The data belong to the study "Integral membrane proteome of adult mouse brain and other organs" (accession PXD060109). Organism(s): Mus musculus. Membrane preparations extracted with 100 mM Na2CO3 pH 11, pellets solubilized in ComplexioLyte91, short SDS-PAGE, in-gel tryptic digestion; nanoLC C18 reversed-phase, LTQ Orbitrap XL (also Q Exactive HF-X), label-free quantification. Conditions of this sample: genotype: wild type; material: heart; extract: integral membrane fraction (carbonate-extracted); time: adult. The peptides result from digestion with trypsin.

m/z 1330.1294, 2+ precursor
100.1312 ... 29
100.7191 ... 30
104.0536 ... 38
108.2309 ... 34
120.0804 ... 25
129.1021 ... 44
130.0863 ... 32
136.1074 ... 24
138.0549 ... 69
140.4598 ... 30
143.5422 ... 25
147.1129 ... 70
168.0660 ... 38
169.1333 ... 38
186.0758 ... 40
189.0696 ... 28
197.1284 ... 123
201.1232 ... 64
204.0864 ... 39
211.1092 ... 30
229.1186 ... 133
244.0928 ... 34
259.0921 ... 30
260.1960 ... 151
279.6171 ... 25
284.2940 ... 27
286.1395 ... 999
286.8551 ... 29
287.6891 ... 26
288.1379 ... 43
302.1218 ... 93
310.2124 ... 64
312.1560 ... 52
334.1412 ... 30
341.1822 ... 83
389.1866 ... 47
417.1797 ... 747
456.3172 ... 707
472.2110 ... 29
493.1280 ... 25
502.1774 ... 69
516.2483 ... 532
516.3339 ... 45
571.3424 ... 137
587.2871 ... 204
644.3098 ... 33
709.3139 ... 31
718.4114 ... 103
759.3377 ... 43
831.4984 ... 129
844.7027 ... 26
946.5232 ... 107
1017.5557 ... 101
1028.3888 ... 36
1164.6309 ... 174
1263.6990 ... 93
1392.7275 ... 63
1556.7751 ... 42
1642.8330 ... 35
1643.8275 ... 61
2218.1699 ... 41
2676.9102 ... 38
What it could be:
1. (+27.99)-TVGMVAGDEESYEVFADLFDPVIK, good, 90%
Elemental formula: C120H179N25O41S | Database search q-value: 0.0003 | From protein: Creatine kinase S-type, mitochondrial (Ckmt2, Q6P8J7) | Protein positions: 105-128 | Residues whose order the peaks leave open: T1-V2, S11-Y12, P21-V22
Interpreted peaks:
- 104.0536: Imm-M
- 120.0804: Imm-F
- 129.1021: y1-H2O
- 130.0863: y1-NH3
- 147.1129: y1
- 169.1333: int. PV-CO
- 189.0696: int. GM
- 197.1284: int. PV
- 201.1232: a2
- 211.1092: b2-H2O
- 229.1186: b2
- 244.0928: int. AGD
- 259.0921: int. EE
- 260.1960: y2
- 286.1395: b3
- 288.1379: int. VGM
- 310.2124: int. PVI
- 312.1560: int. DPV
- 334.1412: int. FAD
- 389.1866: a4
- 417.1797: b4
- 456.3172: y4
- 516.2483: b5
- 571.3424: y5
- 587.2871: b6
- 644.3098: b7
- 718.4114: y6
- 759.3377: b8
- 831.4984: y7
- 946.5232: y8
- 1017.5557: y9
- 1164.6309: y10
- 1263.6990: y11
- 1392.7275: y12
- 1642.8330: y14
- 1643.8275: y14 isotope